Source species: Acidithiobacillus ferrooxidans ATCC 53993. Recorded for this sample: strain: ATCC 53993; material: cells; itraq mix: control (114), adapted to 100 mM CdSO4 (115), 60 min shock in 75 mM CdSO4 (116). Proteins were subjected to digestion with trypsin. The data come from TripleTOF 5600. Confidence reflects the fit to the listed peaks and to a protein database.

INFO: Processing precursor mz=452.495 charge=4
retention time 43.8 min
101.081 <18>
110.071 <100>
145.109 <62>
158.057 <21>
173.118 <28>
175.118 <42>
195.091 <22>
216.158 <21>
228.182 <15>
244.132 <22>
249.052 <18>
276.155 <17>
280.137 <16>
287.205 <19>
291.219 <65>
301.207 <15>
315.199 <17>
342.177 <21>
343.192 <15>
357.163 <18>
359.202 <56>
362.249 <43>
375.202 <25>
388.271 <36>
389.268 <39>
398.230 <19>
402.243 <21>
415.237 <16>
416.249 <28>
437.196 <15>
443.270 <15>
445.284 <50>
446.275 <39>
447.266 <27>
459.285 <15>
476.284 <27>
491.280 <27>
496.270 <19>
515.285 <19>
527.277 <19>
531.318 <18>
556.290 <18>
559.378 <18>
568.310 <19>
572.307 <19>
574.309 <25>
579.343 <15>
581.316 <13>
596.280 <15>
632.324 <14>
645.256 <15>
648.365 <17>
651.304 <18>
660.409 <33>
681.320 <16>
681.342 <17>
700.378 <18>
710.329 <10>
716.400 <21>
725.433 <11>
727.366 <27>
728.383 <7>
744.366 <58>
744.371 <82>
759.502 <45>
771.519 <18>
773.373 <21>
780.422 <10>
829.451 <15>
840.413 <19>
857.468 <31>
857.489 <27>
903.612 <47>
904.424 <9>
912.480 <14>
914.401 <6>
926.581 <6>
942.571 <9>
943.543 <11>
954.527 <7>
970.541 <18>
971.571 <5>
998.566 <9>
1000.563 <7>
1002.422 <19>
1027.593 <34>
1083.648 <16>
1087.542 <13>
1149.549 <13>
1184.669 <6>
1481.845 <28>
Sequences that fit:
  (+144.10)-GGREAEIIGVGQHPSR (prob. 99%)
Modifications: an iTRAQ 4-plex tag on the N-terminus
Elemental formula: C73[13C]3H127N26[15N]O24
Calculated monoisotopic mass: 1805.9618 Da
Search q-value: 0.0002
Fragment matches: Imm-H at 110.071, tag ion at 145.109, y1 at 175.118, y3-NH3 at 342.177, y3 at 359.202, b3-NH3 at 398.230, y4 at 496.270, b4-NH3 at 527.277, y6 at 681.342, b6 at 744.371, y7 at 780.422, b7 at 857.468, b8 at 970.541